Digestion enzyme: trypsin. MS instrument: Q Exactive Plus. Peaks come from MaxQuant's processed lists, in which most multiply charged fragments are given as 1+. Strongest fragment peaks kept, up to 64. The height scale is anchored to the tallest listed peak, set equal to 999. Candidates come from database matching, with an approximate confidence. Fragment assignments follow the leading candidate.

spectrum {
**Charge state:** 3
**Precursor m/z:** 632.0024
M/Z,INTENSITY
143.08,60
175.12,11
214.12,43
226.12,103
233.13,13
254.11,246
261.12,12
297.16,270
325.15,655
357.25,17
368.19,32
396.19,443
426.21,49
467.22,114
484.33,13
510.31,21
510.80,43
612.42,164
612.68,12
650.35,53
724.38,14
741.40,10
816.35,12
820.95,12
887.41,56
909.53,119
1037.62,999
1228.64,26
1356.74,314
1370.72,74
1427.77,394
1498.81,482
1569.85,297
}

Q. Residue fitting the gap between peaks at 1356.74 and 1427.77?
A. gap=71.03; residue=alanine (A); residue mass=71.04

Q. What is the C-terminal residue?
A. The residue is lysine (K).

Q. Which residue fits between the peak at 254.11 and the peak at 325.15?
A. Subtraction gives 71.04, which matches the residue mass of alanine (A) (71.04).

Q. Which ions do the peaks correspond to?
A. 357.25 (y3), 612.42 (y5), 1037.62 (y9), 1356.74 (y12), 1427.77 (y13), 1498.81 (y14), 1569.85 (y15), 820.95 (y16++), 254.11 (b3), 325.15 (b4), 396.19 (b5), 467.22 (b6), 510.31 (y9-H2O++), 510.80 (y9-NH3++), 741.40 (y14-NH3++), 226.12 (a3), 297.16 (a4), 368.19 (a5), 143.08 (internal AA), 214.12 (internal AAA), 426.21 (internal DPGR)

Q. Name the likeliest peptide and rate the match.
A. [Gln->pyro-Glu]-QAAAAAAGFDPGRDVRPLK
Reliability: 99%

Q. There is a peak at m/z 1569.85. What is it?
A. m/z: 1569.85 | Ion: y15 | Description: the last 15 residues (AAAGFDPGRDVRPLK), charge 1+